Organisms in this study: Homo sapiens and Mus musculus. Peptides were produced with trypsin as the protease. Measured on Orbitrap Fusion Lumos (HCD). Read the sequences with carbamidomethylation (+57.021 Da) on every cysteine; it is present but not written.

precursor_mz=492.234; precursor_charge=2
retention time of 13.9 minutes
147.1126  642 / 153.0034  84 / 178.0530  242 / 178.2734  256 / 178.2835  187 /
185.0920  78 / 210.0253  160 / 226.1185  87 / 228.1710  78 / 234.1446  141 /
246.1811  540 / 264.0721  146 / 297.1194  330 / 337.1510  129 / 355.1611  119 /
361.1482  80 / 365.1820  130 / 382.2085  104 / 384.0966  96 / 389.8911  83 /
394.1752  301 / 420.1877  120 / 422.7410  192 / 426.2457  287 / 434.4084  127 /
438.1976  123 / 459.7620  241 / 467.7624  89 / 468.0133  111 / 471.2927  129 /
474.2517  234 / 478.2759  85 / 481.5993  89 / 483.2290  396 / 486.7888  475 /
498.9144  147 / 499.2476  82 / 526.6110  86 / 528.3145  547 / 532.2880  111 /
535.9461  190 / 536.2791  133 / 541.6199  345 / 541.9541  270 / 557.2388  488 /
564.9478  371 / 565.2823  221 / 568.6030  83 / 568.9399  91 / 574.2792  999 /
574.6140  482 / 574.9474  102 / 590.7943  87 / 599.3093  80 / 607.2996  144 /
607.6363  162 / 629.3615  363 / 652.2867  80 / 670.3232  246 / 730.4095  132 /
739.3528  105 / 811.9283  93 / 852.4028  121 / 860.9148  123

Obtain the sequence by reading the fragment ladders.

Precursor m/z 492.234, charge 2+, neutral mass 982.453 Da.

The y series goes from the C-terminus, and its starting value is water plus a proton (19.018):
y1 147.1126: +128.0948 = K
y2 234.1446: +87.0320 = S
y3 394.1752: +160.0306 = C(+57.02)
y4 557.2388: +163.0636 = Y
y5 670.3232: +113.0844 = L/I
From the last y ion up to MH+: 313.14 = an unassigned stretch

What the steps support is <gap 313.14>LYCSK; they leave the rest open. I and L are not distinguished.

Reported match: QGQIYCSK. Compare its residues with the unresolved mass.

The gap of 313.14 is QGQ, calculated 313.139.
Calculated mass 982.454 Da; observed 982.453 Da.

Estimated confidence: secure
Peak assignments:
y1 147.1126
y2 234.1446
y3 394.1752
y4 557.2388
y5 670.3232
b3-NH3 297.1194
parent-H2O++ 483.2290